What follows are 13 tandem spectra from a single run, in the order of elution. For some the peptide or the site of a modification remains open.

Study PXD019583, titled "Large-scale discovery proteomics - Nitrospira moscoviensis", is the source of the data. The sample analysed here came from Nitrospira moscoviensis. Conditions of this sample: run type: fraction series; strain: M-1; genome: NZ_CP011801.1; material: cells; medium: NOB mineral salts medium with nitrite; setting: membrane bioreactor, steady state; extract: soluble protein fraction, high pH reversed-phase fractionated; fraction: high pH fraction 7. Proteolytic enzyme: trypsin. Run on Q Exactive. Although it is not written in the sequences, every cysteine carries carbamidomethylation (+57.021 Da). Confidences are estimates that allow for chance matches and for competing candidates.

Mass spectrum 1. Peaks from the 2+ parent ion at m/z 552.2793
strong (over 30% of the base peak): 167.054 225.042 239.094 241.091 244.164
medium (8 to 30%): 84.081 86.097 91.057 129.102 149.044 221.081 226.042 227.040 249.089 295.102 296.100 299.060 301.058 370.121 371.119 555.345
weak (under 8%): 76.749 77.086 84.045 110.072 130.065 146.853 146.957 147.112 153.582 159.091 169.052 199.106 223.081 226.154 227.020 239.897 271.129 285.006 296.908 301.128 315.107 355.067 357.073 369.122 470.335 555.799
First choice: M(ox)TNWPTLPK
P(correct): 90%
Modifications: oxidation on M1; Formula: C50H78N12O14S; Intensity explained: 19%
Ions assigned:
ion	m/z
Imm-K-NH3	84.081
Imm-L/I	86.097
y1-H2O	129.102
y1	147.112
Imm-W	159.091
y2-H2O	226.154
y2	244.164
b2	249.089
y5	555.345

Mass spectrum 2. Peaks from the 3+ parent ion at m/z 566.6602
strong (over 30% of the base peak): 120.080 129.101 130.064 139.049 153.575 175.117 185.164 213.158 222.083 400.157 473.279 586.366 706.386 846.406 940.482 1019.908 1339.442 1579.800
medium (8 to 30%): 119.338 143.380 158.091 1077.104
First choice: LKPGMTANVSIIVAQR
P(correct): 60%
Not ruled out: another sequence or form (prob. 40%)
Ions assigned:
ion	m/z
y1-NH3	158.091
y1	175.117
y4	473.279
y5	586.366

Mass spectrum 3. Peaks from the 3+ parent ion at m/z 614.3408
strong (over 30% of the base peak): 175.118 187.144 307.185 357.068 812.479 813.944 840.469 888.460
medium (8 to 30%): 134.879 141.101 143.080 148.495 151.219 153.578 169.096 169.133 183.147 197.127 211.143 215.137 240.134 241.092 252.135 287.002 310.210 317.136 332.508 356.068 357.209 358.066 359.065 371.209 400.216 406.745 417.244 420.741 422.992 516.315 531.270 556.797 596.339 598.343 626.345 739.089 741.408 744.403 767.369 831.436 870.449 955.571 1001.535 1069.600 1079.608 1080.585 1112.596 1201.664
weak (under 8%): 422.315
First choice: TICRPLVIGSMPVLER
P(correct): 99%
Modifications: only the fixed ones; Formula: C80H141N23O22S2; Intensity explained: 67%
Ions assigned:
ion	m/z
y1	175.118
internal PL-CO	183.147
a2	187.144
b2-H2O	197.127
internal PL	211.143
b2	215.137
y5++	307.185
internal PLV	310.210
internal CR	317.136
b6++	371.209
y3-NH3	400.216
y3	417.244
b7++	420.741
y4	516.315
b4	531.270
y5-NH3	596.339
y11-H2O++	598.343
b6	741.408
y6	744.403
a7	812.479
y14++	813.944
y7	831.436
b7	840.469
y8-H2O	870.449
y8	888.460
y9	1001.535
b10-H2O	1079.608
b10-NH3	1080.585

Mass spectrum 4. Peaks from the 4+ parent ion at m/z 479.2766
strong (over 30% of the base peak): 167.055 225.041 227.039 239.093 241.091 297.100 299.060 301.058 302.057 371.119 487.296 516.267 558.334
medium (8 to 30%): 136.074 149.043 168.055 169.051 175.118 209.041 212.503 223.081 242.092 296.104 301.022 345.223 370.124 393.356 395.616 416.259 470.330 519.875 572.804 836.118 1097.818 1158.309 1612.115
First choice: KLRDGQFDAIVLAAAGLR
P(correct): 90%
Modifications: none; Formula: C85H144N26O24; Intensity explained: 17%
Ions assigned:
ion	m/z
y1	175.118
y3	345.223
y4	416.259
y5	487.296
b9++	516.267
y6	558.334
b10++	572.804

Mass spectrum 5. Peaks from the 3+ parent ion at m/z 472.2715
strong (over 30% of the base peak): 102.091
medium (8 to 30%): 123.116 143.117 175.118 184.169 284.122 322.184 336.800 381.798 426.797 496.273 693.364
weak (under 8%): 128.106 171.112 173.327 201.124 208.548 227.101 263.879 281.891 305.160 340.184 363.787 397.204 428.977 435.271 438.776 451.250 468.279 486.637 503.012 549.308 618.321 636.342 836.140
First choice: VGPELLIGSNIFR
P(correct): 99%
Modifications: none; Formula: C65H107N17O18; Intensity explained: 27%
Ions assigned:
ion	m/z
y1	175.118
internal GPE	284.122
y2-NH3	305.160
y2	322.184
internal PEL	340.184
internal GPEL	397.204
y3	435.271
a5	468.279
b5	496.273
y4	549.308
y5	636.342
y6	693.364

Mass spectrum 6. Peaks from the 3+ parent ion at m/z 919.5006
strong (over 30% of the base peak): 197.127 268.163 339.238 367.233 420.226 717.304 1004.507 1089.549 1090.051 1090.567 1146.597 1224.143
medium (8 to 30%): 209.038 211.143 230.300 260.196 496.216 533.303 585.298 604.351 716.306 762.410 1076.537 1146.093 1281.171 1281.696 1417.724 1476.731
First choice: VPIGVIGIIYESRPNVTADSAALCLK
P(correct): 90%
Modifications: only the fixed ones; Formula: C123H206N32O37S; Intensity explained: 72%
Ions assigned:
ion	m/z
b2	197.127
internal PI	211.143
y2	260.196
internal PIG	268.163
a4	339.238
b4	367.233
y3	420.226
y4	533.303
y5	604.351
y7	762.410
y18++	1004.507
y20++	1089.549
y20++ isotope	1090.051
y21++	1146.093
y21++ isotope	1146.597
y23++	1224.143

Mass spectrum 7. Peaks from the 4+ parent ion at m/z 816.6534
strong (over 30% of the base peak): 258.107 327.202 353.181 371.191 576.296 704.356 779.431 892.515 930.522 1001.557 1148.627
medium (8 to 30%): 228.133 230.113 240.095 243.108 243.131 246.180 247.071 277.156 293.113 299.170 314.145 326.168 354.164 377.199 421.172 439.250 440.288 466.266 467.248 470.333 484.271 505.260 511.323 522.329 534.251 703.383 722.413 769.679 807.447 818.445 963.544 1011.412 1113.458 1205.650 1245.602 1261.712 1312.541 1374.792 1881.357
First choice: LVNLATAEGHPSSVMDMSFANQALGAEYIVK
P(correct): 90%
Modifications: none; Formula: C143H227N37O46S2; Intensity explained: 43%
Ions assigned:
ion	m/z
y2	246.180
internal AEG	258.107
internal NLA	299.170
internal ANQ	314.145
b3	327.202
internal PSSV	371.191
internal GAEY	421.172
b4	440.288
b5	511.323
y4	522.329
y13-H2O++	703.383
y6	722.413
y7	779.431
y8	892.515
y9	963.544
y11	1205.650

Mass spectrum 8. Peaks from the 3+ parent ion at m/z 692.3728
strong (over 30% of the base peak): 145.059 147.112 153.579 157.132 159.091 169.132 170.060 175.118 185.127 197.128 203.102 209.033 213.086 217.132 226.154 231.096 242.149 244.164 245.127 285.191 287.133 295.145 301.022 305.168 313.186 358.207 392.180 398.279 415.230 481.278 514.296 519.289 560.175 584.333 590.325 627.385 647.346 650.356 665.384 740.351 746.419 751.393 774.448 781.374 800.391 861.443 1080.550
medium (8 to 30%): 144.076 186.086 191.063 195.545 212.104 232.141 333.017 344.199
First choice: LAGAILAETEGQFFLVGNPK
P(correct): 99%
Modifications: none; Formula: C96H151N23O28; Intensity explained: 32%
Ions assigned:
ion	m/z
y1	147.112
a2	157.132
b2	185.127
y2-H2O	226.154
b3	242.149
y2	244.164
a4	285.191
b4	313.186
y3	358.207
y4	415.230
y5	514.296
y6	627.385
y7	774.448

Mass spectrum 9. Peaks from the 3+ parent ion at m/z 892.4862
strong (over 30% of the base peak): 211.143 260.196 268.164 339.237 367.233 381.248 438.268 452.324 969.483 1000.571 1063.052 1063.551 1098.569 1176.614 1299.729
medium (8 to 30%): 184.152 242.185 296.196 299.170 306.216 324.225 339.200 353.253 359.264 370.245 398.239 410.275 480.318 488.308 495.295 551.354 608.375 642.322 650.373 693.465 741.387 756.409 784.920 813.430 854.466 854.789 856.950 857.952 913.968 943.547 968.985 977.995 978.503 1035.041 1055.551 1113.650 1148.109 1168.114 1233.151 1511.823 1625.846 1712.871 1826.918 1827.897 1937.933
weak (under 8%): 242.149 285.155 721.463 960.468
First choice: IPLGVAGIQNSGGPDWLGGRIEEVLK
P(correct): 99%
Modifications: none; Formula: C120H195N33O36; Intensity explained: 83%
Ions assigned:
ion	m/z
b2	211.143
internal IQ	242.149
y2-H2O	242.185
y2	260.196
internal PLG	268.164
internal GVAG	285.155
internal GIQ	299.170
b3-H2O	306.216
b3	324.225
a4	353.253
y3	359.264
internal PLGV	367.233
b4	381.248
internal PLGVA	438.268
a5	452.324
b5	480.318
y4	488.308
b6	551.354
b7	608.375
y11++	650.373
a8	693.465
b8	721.463
y13++	756.409
y14++	784.920
y15++	813.430
y25+++	854.789
y16++	856.950
y17++	913.968
y8	943.547
y18-H2O++	968.985
y18-NH3++	969.483
y18++	977.995
y18++ isotope	978.503
y9	1000.571
y20++	1063.052
y20++ isotope	1063.551
y21++	1098.569
y10	1113.650
y22++	1148.109
y23-NH3++	1168.114
y23++	1176.614
y24++	1233.151
y11	1299.729
y13	1511.823
y15	1625.846
y16	1712.871
y17	1826.918
y18-NH3	1937.933

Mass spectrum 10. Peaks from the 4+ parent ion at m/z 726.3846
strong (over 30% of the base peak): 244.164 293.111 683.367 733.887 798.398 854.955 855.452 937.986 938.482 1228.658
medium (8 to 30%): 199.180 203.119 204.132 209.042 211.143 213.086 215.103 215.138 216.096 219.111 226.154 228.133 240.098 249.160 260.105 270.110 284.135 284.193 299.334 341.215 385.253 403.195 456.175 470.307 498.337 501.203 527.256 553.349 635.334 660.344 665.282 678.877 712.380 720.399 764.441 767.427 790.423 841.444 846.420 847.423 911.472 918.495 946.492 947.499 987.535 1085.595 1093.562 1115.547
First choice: RFQLDEGVGLLHTLEPSVIYEYVPK
P(correct): 90%
Modifications: none; Formula: C135H208N32O39; Intensity explained: 48%
Ions assigned:
ion	m/z
y2-H2O	226.154
y2	244.164
internal GLL	284.193
internal YEY	456.175
y5	635.334
b5	660.344
b12++	683.367
b13++	733.887
b14++	790.423
y6	798.398
b7	846.420
b15++	854.955
b15++ isotope	855.452
y7	911.472
b17-H2O++	937.986
b17-NH3++	938.482
b18-H2O++	987.535
b11	1228.658

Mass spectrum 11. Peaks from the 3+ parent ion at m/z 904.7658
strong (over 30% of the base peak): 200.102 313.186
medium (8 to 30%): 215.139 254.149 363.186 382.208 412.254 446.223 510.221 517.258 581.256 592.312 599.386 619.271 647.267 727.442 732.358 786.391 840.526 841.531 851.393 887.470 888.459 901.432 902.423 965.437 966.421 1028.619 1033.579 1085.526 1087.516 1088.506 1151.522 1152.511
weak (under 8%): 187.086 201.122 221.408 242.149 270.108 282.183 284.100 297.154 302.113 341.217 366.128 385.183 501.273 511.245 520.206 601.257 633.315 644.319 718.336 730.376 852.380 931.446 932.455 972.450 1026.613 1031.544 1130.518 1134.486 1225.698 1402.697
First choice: AQIVSYDATVLDWVWNGNVAM(ox)SEK
P(correct): 90%
Modifications: oxidation on M21; Formula: C121H182N30O39S; Intensity explained: 44%
Ions assigned:
ion	m/z
b2	200.102
b3	313.186
internal QIV	341.217
y3	363.186
internal SYD	366.128
internal NGNV	385.183
b4	412.254
y4-CH4SO	446.223
y4	510.221
y5-CH4SO	517.258
y5	581.256
y8	851.393
y9-CH4SO	901.432
b9-H2O	931.446
b9-H2O isotope	932.455
y9	965.437
y10-CH4SO	1087.516
y10-NH3	1134.486

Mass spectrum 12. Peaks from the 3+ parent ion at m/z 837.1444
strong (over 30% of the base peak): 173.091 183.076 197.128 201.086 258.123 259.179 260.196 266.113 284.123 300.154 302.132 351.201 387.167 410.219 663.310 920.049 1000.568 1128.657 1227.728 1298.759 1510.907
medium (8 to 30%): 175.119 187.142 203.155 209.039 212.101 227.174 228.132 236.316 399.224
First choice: EATLWAEVVVLAVKPQTLDSVLK
P(correct): 90%
Modifications: none; Formula: C116H193N27O34; Intensity explained: 63%
Ions assigned:
ion	m/z
a2	173.091
b2-H2O	183.076
b2	201.086
internal WA	258.123
y2	260.196
b3-H2O	284.123
internal AEV	300.154
b3	302.132
internal WAE	387.167
internal AEVV	399.224
y9	1000.568
y10	1128.657
y11	1227.728
y12	1298.759
y14	1510.907

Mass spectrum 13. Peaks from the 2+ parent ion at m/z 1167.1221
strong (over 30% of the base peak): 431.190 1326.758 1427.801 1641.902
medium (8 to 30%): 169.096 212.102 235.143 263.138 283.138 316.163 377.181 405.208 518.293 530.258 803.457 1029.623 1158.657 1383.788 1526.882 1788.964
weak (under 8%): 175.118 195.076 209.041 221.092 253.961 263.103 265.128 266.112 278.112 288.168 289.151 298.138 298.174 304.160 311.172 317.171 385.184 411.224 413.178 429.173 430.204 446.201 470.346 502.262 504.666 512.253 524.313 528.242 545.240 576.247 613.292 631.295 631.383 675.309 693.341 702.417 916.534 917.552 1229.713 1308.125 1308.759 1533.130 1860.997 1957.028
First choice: VYNPAFDVTPAELITAIITER
P(correct): 99%
Modifications: none; Formula: C107H169N25O33; Intensity explained: 81%
Ions assigned:
ion	m/z
internal PA	169.096
y1	175.118
internal NP	212.102
a2	235.143
internal FD	263.103
b2	263.138
internal YN	278.112
internal NPA	283.138
internal PAE	298.138
internal VTP	298.174
y2	304.160
internal PAF	316.163
b3	377.181
y3	405.208
internal PAEL	411.224
internal NPAF	430.204
internal PAFD	431.190
internal YNPA	446.201
y4	518.293
b5-NH3	528.242
internal PAFDV	530.258
y5	631.383
b6-NH3	675.309
y6	702.417
y7	803.457
y8	916.534
y9	1029.623
y10	1158.657
y11	1229.713
y12-H2O	1308.759
y12	1326.758
y13	1427.801
y14	1526.882
y15	1641.902
y16	1788.964
y18	1957.028